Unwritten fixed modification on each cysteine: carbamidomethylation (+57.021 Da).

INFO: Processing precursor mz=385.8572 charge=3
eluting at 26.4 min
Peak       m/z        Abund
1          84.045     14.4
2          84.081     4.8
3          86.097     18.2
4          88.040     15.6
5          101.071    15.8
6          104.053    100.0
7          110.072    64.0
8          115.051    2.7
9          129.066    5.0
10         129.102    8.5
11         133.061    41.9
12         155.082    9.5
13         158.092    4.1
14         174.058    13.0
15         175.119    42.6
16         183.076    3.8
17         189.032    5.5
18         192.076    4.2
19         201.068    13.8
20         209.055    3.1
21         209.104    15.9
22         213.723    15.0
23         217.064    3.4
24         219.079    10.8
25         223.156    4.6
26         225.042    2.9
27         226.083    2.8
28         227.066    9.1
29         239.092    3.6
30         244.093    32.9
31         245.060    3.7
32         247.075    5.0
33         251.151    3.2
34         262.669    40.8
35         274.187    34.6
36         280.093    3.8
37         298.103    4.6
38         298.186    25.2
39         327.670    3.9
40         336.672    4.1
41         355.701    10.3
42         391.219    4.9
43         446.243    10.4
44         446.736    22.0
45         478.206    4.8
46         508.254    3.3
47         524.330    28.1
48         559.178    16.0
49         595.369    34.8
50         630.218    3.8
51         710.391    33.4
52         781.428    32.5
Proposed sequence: MDQADAHIVR - 99%
PTMs: none; Mass error: -0.4 ppm; Share of listed intensity explained: 76%; Cleavages seen: 7 of 9; Species: Dreissena polymorpha
Peak annotations: Imm-Q-NH3 at 84.045; Imm-L/I at 86.097; Imm-D at 88.040; Imm-Q at 101.071; Imm-M at 104.053; Imm-H at 110.072; y1-NH3 at 158.092; y1 at 175.119; internal-AH at 209.104; a2 at 219.079; internal-HI-CO at 223.156; internal-DQ at 244.093; b2 at 247.075; internal-HI at 251.151; y4²⁺ at 262.669; y2 at 274.187; y5²⁺ at 298.186; y6²⁺ at 355.701; y7²⁺ at 391.219; y8-H2O²⁺ at 446.243; y8-NH3²⁺ at 446.736; y4 at 524.330; y5 at 595.369; y6 at 710.391; y7 at 781.428

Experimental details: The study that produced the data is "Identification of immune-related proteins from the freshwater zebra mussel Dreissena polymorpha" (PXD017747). Organism(s): Dreissena polymorpha. The peptides result from digestion with trypsin. The spectra were recorded on Q Exactive HF.